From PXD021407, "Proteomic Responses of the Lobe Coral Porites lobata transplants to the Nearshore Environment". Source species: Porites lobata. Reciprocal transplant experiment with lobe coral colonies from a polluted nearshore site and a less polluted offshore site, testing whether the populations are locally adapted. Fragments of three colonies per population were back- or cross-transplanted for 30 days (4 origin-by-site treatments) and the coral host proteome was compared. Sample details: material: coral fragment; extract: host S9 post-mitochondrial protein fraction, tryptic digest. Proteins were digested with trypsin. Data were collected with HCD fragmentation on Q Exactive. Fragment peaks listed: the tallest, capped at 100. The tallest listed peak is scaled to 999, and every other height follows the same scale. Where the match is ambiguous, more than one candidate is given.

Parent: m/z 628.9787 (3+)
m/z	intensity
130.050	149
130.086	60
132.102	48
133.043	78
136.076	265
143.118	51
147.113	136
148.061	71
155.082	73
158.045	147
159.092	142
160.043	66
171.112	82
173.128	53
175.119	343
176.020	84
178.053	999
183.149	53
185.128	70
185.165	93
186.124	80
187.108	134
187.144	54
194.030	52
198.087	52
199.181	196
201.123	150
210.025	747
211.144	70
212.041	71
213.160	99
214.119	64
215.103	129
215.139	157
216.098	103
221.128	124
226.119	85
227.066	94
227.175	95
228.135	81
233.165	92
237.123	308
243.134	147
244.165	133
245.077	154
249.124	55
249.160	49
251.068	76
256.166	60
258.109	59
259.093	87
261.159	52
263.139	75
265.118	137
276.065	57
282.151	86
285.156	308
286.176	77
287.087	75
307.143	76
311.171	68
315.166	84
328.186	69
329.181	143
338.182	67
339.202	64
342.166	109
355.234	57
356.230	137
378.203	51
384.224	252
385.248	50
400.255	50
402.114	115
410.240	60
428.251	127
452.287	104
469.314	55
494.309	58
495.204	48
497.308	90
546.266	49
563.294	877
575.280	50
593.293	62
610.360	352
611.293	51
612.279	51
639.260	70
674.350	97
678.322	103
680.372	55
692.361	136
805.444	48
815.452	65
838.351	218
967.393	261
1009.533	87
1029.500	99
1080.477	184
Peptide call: TYLSQVILEC[+57.0215]DPQYR (prob. 99%)
Formula: C83H129N21O27S
Theoretical neutral mass: 1883.9087 Da
Intensity explained: 30%
Order taken from the database: T1-Y2, S4-Q5, P12-Q13
Annotated peaks: 175.119 [y1], 338.182 [y2], 563.294 [y4], 282.151 [y4 2+], 678.322 [y5], 838.351 [y6], 967.393 [y7], 1080.477 [y8], 265.118 [b2], 378.203 [b3], 593.293 [b5], 692.361 [b6], 805.444 [b7], 546.266 [y4-NH3], 575.280 [b5-H2O], 674.350 [b6-H2O], 237.123 [a2], 311.171 [int. LSQ-H2O], 315.166 [int. SQV], 329.181 [int. LSQ], 428.251 [int. LSQV], 133.043 [imm C(cam)], 136.076 [imm Y]